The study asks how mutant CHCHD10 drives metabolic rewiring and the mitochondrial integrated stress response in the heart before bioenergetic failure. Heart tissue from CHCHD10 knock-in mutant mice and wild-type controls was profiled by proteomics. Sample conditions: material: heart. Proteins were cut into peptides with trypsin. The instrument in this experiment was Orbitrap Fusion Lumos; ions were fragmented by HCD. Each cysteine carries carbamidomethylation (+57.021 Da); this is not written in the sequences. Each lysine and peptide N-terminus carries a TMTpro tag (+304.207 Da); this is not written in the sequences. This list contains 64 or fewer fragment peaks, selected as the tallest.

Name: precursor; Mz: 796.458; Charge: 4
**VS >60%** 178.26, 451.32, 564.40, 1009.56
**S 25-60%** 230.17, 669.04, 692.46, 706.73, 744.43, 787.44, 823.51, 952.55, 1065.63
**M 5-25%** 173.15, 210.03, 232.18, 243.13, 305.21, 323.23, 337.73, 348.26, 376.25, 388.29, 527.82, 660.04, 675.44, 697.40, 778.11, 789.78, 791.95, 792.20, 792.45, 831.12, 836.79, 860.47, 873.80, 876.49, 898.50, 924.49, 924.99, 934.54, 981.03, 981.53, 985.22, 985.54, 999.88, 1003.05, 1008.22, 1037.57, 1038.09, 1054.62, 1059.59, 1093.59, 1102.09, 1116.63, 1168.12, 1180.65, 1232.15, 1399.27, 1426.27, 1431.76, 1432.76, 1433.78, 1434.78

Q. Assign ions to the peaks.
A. y1 +K 451.32, y2 +L 564.40, y3 +Q 692.46, y4 +M 823.51, y5 +E 952.55, y6 +L 1065.63, b1 +A 376.25, b4 +MKD 1054.62, b4^2+ 527.82, b9^2+ 1003.05, b9^3+ 669.04, b10^2+ +I 1059.59, b10^3+ 706.73, b11^3+ +L 744.43, b12^2+ +E 1180.65, b12^3+ 787.44, b13^3+ +M 831.12, b14^3+ +Q 873.80, y3-NH3 675.44, y5-H2O 934.54, a1 348.26, precursor-H2O^4+ 791.95, precursor-NH3^4+ 792.20, int(EI) 243.13, intact tag 305.21, precursor-NH3^4+ iso1 792.45

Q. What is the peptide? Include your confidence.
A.
#1 AMKDEEKMEILEMQLK (99%)

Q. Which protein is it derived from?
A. Tropomyosin alpha-4 chain (Tpm4, Q6IRU2), residues 98 to 113.

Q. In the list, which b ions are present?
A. b1, b4, b9, b10, b11, b12, b13 and b14.

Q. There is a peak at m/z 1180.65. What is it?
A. The ion observed at m/z 1180.65 is b12^2+. It represents the first 12 residues (AMKDEEKMEILE), charge 2+.

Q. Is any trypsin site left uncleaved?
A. The enzyme failed to cut after K3 and K7, giving a count of 2.